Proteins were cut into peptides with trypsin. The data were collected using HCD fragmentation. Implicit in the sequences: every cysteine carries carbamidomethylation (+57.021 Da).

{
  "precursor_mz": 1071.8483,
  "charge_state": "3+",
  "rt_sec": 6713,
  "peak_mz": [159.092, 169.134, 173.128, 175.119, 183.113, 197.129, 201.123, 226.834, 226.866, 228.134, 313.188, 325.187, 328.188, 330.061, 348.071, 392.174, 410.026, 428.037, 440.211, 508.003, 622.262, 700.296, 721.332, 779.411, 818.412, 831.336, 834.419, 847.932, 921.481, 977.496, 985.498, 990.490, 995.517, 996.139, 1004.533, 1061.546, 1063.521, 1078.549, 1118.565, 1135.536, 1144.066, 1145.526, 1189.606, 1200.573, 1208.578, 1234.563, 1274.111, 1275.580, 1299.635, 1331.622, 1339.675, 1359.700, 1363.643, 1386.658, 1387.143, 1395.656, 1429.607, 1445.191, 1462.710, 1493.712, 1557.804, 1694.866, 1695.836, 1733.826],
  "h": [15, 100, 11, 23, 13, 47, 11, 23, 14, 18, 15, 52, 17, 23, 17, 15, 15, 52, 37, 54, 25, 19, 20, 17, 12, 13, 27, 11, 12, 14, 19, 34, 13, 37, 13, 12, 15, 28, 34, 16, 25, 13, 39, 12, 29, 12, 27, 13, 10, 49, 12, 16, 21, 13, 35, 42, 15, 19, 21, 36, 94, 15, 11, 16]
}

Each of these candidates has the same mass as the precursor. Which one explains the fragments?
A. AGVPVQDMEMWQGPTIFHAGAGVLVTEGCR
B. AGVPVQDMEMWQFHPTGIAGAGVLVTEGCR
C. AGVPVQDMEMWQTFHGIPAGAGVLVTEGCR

B, i.e. AGVPVQDMEMWQFHPTGIAGAGVLVTEGCR.

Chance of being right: 99%
Explained peaks: 169.134: int VP-CO, 1557.804: y16, 325.187: b4, 1331.622: y24^2, 197.129: int VP, 1395.656: y25^2, 1189.606: y12, 996.139: y27^3, 1493.712: y27^2, 1387.143: y25-NH3^2, 990.490: y9, 1118.565: y11, 1208.578: y22^2, 1078.549: y20^2, 834.419: y7, 1274.111: y23^2, 622.262: y5, 1144.066: y21^2, 175.119: y1, 721.332: y6, 985.498: y19^2, 1445.191: y26^2, 700.296: int PVQDME, 228.134: b3, 779.411: y16^2, 1359.700: y14, 1135.536: y21-NH3^2, 159.092: immonium W, 313.188: int IAGA, 392.174: y3, 1694.866: y17, 1386.658: y25-H2O^2, 183.113: int VT-H2O, 1061.546: y10, 921.481: y18^2, 201.123: int VT, 173.128: int VT-CO, 847.932: y17^2